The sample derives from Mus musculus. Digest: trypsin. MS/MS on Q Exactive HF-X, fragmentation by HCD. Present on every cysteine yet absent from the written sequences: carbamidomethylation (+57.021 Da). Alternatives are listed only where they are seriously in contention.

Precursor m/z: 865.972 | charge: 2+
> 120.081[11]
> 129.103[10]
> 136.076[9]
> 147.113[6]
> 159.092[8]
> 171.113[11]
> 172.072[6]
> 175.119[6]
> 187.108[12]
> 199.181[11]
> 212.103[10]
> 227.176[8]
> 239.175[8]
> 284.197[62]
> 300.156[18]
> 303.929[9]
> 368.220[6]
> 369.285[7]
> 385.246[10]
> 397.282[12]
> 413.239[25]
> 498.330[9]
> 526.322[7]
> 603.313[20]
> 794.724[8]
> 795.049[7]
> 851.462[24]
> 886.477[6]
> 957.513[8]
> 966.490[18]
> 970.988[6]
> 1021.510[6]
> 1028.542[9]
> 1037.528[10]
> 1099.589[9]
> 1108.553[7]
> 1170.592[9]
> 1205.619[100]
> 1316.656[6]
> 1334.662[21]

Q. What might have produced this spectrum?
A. GLLIEPAAN(deam)SYLLAER, almost certain

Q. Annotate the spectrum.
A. 175.12 [y1]; 851.46 [y7]; 966.49 [y8]; 1037.53 [y9]; 1205.62 [y11]; 603.31 [y11(2+)]; 1334.66 [y12]; 171.11 [b2]; 284.20 [b3]; 397.28 [b4]; 526.32 [b5]; 1316.66 [y12-H2O]; 369.29 [a4]; 498.33 [a5]; 199.18 [int LL-CO]; 227.18 [int LL]; 136.08 [immonium Y]

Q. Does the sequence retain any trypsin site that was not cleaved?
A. No missed sites.

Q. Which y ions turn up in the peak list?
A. y1, y7, y8, y9, y11 and y12.

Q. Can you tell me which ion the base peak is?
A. At m/z 1205.619: y11, corresponding to the last 11 residues (PAANSYLLAER), charge 1+.